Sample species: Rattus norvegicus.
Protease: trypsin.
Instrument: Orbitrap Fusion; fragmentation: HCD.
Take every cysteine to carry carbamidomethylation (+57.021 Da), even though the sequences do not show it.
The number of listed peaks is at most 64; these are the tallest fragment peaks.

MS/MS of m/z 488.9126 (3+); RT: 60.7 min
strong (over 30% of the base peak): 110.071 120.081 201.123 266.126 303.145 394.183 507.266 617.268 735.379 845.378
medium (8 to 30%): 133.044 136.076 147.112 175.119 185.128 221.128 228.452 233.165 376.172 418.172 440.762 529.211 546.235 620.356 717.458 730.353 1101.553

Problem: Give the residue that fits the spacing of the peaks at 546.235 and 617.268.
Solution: The distance between the peaks is 71.033, which fits the residue mass of alanine (A), 71.037.

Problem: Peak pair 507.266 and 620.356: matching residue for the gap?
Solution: Observed 113.090, residue mass 113.084, matched to leucine or isoleucine (L/I).

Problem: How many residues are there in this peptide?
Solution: Its length is 12 residues.

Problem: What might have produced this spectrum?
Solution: HQQLLDLAQDHF
Conf.: 0.99

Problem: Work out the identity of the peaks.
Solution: 303.145 (y(2)) | 418.172 (y(3)) | 546.235 (y(4)) | 617.268 (y(5)) | 730.353 (y(6)) | 845.378 (y(7)) | 266.126 (b(2)) | 394.183 (b(3)) | 507.266 (b(4)) | 620.356 (b(5)) | 735.379 (b(6)) | 529.211 (y(4)-NH3) | 376.172 (b(3)-H2O) | 185.128 (internal-LA) | 110.071 (immonium H) | 120.081 (immonium F)

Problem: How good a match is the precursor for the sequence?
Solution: Computed m/z 488.9125, giving +0.2 ppm error.

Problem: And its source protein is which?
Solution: Cytochrome b-c1 complex subunit 1, mitochondrial (Uqcrc1, Q68FY0), residues 239 to 250.

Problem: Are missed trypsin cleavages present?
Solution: No, none.

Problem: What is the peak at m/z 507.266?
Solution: The peak at m/z 507.266 belongs to b(4), i.e. the first 4 residues (HQQL), charge 1+.